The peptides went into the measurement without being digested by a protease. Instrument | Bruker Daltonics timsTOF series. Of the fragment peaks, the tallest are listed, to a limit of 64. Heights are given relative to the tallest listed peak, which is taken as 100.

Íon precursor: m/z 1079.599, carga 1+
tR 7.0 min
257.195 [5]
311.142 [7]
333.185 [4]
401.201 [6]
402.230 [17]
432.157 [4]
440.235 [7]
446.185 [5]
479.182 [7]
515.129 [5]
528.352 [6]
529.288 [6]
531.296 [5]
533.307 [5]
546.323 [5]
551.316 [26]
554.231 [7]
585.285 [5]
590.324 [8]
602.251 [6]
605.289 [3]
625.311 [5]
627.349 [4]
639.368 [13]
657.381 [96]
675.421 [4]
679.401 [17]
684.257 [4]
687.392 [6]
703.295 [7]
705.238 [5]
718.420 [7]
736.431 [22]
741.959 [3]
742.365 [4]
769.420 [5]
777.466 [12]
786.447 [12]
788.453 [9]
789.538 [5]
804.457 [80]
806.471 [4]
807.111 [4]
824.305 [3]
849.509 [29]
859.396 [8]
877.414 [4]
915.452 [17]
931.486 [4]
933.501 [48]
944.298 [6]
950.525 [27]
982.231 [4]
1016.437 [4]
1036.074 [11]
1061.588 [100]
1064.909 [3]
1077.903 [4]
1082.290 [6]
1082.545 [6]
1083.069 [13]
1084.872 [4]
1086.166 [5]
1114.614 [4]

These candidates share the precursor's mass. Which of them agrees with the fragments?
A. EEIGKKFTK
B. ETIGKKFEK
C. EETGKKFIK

B

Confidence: 99%
Matched peaks: [(257.20, "int KK"), (401.20, "b4"), (529.29, "b5"), (533.31, "y4-H2O"), (551.32, "y4"), (657.38, "b6"), (679.40, "y5"), (718.42, "y6-H2O"), (736.43, "y6"), (786.45, "b7-H2O"), (804.46, "b7"), (849.51, "y7"), (933.50, "b8"), (1061.59, "parent-H2O")]